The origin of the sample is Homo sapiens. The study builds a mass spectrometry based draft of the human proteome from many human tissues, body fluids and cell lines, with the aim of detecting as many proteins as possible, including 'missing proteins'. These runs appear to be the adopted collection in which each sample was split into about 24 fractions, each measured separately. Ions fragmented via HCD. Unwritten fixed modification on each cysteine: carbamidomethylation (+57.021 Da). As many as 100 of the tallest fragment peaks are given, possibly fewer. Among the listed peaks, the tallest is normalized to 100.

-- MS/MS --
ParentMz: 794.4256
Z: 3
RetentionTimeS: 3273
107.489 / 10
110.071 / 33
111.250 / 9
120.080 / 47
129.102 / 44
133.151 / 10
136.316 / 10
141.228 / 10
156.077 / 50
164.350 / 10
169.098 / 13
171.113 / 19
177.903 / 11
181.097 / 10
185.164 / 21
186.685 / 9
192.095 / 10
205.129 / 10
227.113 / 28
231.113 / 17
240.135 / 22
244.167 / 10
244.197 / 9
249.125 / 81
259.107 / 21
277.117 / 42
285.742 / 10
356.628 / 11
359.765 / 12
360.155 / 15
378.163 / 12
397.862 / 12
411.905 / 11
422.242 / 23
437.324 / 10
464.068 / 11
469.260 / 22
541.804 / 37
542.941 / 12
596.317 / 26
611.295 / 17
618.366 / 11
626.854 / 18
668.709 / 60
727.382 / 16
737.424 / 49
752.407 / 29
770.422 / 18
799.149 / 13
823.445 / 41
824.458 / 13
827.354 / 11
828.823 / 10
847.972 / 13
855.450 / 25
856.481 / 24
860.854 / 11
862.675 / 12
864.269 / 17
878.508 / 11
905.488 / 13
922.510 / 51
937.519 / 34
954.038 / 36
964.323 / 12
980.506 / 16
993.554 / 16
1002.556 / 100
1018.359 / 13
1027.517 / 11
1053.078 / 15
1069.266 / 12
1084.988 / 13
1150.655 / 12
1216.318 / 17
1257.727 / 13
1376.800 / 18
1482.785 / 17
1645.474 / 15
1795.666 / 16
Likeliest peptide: EFTPPVQAAYQKVVAGVANALAH [90%]
Modified residues: none
Elemental formula: C109H169N29O31
Precursor error: +0.4 ppm
Backbone bonds with an ion: 10 of 22
From protein: Hemoglobin subunit beta (HBB, P68871)
Organism: Homo sapiens
Order not shown by the fragments: E1-F2, V6-V13, G16-V17, A18-L21
Peak labels: Imm-H (110.071), Imm-F (120.080), y1+ (156.077), y2+ (227.113), a2+ (249.125), b2-H2O+ (259.107), b2+ (277.117), b3-H2O+ (360.155), b3+ (378.163), internal PPVQ (422.242), y6+ (596.317), y20+++ (668.709), y8+ (752.407), y9+ (823.445), y18++ (905.488), y10+ (922.510), y19++ (954.038), y20++ (1002.556), y21++ (1053.078)